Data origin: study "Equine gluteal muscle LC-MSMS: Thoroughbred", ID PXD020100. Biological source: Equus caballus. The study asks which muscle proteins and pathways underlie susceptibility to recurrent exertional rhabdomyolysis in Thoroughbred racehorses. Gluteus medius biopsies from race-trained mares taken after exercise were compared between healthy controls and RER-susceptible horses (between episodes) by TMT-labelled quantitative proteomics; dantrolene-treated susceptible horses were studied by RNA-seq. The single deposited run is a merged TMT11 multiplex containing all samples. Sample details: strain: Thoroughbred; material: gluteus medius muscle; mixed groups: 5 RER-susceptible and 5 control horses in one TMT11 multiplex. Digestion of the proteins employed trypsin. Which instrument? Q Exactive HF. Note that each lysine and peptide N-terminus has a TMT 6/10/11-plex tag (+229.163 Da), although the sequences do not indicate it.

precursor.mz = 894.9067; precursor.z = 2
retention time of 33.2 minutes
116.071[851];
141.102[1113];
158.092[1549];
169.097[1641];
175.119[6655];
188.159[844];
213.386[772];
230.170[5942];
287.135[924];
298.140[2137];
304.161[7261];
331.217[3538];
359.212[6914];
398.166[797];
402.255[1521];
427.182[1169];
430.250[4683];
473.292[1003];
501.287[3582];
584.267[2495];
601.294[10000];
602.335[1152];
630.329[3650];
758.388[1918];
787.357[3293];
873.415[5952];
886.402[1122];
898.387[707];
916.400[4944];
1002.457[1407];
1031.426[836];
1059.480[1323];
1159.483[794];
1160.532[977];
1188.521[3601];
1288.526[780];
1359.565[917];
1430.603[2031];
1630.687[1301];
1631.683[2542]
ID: EAAEQDEGEPAEER (almost certain)
Share of listed intensity explained: 93%; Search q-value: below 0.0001; Taxon: Equus caballus; Order taken from the database: P10-E12
Peak labels: 141.102 is internal PA-CO, 158.092 is y1-NH3, 169.097 is internal PA, 175.119 is y1, 230.170 is whole tag, 287.135 is y2-NH3, 298.140 is internal EPA, 304.161 is y2, 331.217 is a1, 359.212 is b1, 402.255 is a2, 427.182 is internal EPAE, 430.250 is b2, 473.292 is a3, 501.287 is b3, 584.267 is y5-NH3, 601.294 is y5, 602.335 is a4, 630.329 is b4, 758.388 is b5, 787.357 is y7, 873.415 is b6, 886.402 is precursor-NH3^2, 898.387 is y8-H2O, 916.400 is y8, 1002.457 is b7, 1031.426 is y9, 1059.480 is b8, 1159.483 is y10, 1160.532 is a9, 1188.521 is b9, 1288.526 is y11, 1359.565 is y12, 1430.603 is y13